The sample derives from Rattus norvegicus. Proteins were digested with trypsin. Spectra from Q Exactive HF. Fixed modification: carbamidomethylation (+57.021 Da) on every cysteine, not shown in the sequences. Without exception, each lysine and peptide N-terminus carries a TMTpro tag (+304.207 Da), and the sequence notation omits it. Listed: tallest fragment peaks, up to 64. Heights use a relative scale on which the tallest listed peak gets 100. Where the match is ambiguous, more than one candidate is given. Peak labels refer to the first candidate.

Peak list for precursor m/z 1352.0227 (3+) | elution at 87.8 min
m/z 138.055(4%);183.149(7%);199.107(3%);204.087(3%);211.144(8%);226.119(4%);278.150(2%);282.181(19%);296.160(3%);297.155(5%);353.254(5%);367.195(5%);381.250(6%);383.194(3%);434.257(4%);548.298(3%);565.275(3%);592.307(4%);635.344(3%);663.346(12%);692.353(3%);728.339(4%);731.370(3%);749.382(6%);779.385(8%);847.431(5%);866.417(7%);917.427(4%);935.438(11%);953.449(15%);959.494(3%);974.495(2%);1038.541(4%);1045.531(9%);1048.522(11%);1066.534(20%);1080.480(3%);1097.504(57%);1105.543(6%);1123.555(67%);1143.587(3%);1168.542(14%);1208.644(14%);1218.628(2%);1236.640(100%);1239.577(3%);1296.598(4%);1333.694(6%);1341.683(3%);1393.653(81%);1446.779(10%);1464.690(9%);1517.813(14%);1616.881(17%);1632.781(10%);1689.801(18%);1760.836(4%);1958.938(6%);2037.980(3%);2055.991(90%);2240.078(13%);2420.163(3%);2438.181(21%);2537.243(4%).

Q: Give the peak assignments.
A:
565.275: y5
728.339: y6 +Y
1097.504: y10
1168.542: y11 +A
1239.577: y12 +A
1296.598: y13 +G
1393.653: y14 +P
1464.690: y15 +A
1632.781: y17 +PA
1689.801: y18 +G
1760.836: y19 +A
1958.938: y21 +PT
2055.991: y22 +P
2240.078: y24 +PS
2438.181: y26 +PT
2537.243: y27 +V
434.257: b1 +E
548.298: b2 +N
692.353: b4 +SG
779.385: b5 +S
866.417: b6 +S
953.449: b7 +S
1066.534: b8 +I
1123.555: b9 +G
1236.640: b10 +I
1333.694: b11 +P
1446.779: b12 +I
1517.813: b13 +A
1616.881: b14 +V
1080.480: y10-NH3
2037.980: y22-H2O
2420.163: y26-H2O
935.438: b7-H2O
1048.522: b8-H2O
1105.543: b9-H2O
1218.628: b10-H2O
1038.541: a8
1208.644: a10
183.149: internal IP-CO
199.107: internal PT
211.144: internal IP
226.119: internal AGP
278.150: internal PTP-H2O
282.181: internal PIA
296.160: internal PTP
297.155: internal AGPA
367.195: internal PPTA
381.250: internal IGIP
383.194: internal PTPS

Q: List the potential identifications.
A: ENSGSSSIGIPIAVPTPSPPTAGPAAPGAAPGSQYGTMTR
Confidence: 0.99

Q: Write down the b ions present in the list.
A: b1, b2, b4, b5, b6, b7, b8, b9, b10, b11, b12, b13 and b14.

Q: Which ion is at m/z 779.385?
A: The peak at m/z 779.385 is assigned to b5, which represents the first 5 residues (ENSGS), charge 1+.